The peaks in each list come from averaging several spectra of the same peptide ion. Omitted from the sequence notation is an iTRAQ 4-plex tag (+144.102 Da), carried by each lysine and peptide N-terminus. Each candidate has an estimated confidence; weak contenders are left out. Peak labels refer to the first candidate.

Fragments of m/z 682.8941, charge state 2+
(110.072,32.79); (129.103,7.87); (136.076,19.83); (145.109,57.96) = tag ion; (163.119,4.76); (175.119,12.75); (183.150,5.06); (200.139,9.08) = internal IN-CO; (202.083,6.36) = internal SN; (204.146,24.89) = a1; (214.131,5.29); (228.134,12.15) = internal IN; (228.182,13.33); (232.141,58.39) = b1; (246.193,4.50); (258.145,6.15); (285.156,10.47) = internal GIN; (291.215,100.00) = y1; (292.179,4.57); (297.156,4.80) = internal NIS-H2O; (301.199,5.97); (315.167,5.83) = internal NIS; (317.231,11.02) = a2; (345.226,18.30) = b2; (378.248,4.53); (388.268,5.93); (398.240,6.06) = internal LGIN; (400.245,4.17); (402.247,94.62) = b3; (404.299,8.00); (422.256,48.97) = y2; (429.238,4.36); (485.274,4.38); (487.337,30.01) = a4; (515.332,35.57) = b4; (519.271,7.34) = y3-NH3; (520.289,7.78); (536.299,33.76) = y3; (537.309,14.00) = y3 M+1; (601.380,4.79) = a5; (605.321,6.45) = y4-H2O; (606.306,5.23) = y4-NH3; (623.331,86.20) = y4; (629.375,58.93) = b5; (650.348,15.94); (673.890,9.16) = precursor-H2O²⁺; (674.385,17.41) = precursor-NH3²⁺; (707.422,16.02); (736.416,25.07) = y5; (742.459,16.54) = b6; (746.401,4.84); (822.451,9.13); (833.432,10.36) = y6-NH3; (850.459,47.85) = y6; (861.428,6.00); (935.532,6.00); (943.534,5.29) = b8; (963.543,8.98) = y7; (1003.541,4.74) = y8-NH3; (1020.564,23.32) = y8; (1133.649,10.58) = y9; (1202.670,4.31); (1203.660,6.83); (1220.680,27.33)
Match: SLGINISNMK
Certainty: near certain
PTMs: only the fixed ones
Molecular formula: C53[13C]6H105N15[15N]2O17S
Monoisotopic mass: 1363.7737 Da
Bonds covered: 9 of 9
Order not fixed by the main ion series: none

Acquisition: The sample material stems from Plasmodium falciparum. Fragment ions were generated by HCD.